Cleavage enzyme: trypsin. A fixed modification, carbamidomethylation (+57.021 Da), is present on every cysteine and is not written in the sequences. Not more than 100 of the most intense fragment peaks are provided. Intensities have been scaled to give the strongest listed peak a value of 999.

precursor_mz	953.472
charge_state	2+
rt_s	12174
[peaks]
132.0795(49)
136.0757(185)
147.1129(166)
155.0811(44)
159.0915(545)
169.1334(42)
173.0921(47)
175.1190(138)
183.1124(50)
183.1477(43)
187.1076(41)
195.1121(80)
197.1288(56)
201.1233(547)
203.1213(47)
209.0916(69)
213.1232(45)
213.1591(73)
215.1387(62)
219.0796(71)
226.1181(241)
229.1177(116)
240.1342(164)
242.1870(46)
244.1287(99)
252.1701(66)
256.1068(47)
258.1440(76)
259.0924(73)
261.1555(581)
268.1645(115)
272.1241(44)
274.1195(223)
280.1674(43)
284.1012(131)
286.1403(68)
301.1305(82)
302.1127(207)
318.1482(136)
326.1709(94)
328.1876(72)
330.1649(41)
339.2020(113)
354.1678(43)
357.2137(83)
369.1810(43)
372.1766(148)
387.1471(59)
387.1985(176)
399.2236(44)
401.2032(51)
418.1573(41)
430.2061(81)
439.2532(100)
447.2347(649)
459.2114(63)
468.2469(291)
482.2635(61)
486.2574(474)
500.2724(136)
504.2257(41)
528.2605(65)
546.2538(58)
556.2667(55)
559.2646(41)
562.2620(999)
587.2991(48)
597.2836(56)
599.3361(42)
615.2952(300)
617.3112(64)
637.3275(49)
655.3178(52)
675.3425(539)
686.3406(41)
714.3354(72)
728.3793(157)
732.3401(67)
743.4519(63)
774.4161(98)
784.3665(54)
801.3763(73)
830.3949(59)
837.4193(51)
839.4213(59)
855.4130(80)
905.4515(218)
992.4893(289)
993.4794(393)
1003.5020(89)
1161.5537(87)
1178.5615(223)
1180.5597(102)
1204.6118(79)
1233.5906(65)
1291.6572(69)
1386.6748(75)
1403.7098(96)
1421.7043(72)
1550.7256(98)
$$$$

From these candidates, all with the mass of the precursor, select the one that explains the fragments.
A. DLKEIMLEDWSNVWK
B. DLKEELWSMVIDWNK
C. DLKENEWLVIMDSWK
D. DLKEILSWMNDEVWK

Chosen: B (DLKEELWSMVIDWNK).

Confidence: 99%
Interpreted peaks: 147.1129: y1, 261.1555: y2, 447.2347: y3, 562.2620: y4, 675.3425: y5, 774.4161: y6, 905.4515: y7, 992.4893: y8, 1178.5615: y9, 1291.6572: y10, 839.4213: y13 2+, 229.1177: b2, 357.2137: b3, 486.2574: b4, 615.2952: b5, 728.3793: b6, 244.1287: y2-NH3, 430.2061: y3-NH3, 1161.5537: y9-NH3, 637.3275: y10-H2O 2+, 339.2020: b3-H2O, 468.2469: b4-H2O, 597.2836: b5-H2O, 201.1233: a2, 587.2991: a5, 213.1591: internal-VI, 219.0796: internal-SM, 240.1342: internal-KE-H2O, 242.1870: internal-LK, 256.1068: internal-WS-H2O, 258.1440: internal-KE, 259.0924: internal-EE, 274.1195: internal-WS, 301.1305: internal-WN, 302.1127: internal-DW, 318.1482: internal-SMV, 328.1876: internal-VID, 354.1678: internal-EEL-H2O, 372.1766: internal-EEL, 500.2724: internal-LKEE, 504.2257: internal-WSMV, 159.0915: imm(W)